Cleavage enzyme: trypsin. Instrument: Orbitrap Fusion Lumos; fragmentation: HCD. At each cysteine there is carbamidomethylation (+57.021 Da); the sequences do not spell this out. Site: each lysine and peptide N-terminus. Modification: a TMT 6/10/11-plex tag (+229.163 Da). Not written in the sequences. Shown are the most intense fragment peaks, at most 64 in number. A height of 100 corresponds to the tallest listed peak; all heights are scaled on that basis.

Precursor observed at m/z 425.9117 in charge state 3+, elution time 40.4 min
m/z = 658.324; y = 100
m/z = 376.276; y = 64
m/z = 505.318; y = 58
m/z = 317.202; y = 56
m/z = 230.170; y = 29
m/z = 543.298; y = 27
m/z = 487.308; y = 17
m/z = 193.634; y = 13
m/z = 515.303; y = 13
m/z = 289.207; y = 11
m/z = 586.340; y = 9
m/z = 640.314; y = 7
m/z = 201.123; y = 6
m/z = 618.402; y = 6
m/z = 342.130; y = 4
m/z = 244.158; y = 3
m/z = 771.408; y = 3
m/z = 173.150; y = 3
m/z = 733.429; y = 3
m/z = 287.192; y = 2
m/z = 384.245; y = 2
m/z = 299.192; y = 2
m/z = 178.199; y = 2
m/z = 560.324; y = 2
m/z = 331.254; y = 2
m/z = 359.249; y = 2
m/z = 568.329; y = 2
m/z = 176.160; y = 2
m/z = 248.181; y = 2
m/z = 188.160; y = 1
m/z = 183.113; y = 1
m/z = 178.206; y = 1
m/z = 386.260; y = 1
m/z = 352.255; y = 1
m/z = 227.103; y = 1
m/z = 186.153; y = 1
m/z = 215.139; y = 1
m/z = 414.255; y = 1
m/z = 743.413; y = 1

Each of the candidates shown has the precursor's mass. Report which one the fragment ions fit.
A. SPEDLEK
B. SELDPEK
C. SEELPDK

A (SPEDLEK).

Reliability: 99%
Assigned peaks: 376.276 y1, 505.318 y2, 618.402 y3, 733.429 y4, 317.202 b1, 414.255 b2, 543.298 b3, 658.324 b4, 771.408 b5, 359.249 y1-17, 487.308 y2-18, 244.158 y2-18(2+), 640.314 b4-18, 289.207 a1, 386.260 a2, 515.303 a3, 743.413 a5, 227.103 internal PE, 342.130 internal PED, 230.170 tag ion